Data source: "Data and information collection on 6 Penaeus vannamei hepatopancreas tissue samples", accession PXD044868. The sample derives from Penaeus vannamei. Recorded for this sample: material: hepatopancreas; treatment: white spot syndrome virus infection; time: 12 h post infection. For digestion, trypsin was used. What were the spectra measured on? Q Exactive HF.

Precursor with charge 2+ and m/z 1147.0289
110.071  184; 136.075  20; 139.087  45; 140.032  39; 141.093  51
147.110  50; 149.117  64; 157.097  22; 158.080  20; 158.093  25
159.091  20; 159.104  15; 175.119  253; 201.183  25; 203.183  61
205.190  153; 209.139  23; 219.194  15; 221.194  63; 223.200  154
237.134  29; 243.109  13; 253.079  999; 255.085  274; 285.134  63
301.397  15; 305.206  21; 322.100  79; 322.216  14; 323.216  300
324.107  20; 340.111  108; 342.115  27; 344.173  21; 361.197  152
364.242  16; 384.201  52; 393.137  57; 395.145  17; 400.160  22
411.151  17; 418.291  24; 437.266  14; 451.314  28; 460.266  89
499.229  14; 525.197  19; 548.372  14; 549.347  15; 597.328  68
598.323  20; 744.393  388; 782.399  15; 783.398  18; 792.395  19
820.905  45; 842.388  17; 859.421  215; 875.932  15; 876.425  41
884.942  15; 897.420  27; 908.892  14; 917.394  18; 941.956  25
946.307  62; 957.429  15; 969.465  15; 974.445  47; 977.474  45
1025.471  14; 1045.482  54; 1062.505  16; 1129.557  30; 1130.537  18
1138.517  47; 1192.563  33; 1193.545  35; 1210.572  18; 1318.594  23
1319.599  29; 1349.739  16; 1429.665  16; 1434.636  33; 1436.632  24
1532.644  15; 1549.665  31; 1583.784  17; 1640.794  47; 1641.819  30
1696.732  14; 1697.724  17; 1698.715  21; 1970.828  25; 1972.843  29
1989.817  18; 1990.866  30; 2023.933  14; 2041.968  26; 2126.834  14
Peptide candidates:
#1 THAEYAANVGSFADDFHVWR, 0.99
Error: +3.7 ppm
Intensity explained: 34%
Residues the ladder does not order: T1-S11
Ions assigned: y1 at 175.119, y2 at 361.197, y3 at 460.266, y4 at 597.328, y5 at 744.393, y6 at 859.421, y7 at 974.445, y8 at 1045.482, y9 at 1192.563, b13 at 1319.599, b14 at 1434.636, b15 at 1549.665, b16 at 1696.732, b17 2+ at 917.394, y1-NH3 at 158.093, y2-NH3 at 344.173, y6-NH3 at 842.388, y11-H2O at 1318.594, b15-NH3 at 1532.644, prec-NH3 2+ at 1138.517, int(FHV) at 384.201, int(DFH) at 400.160, int(DFHV) at 499.229, Imm-H at 110.071, Imm-Y at 136.075, Imm-W at 159.091, b16 isotope at 1697.724, b16 2nd isotope at 1698.715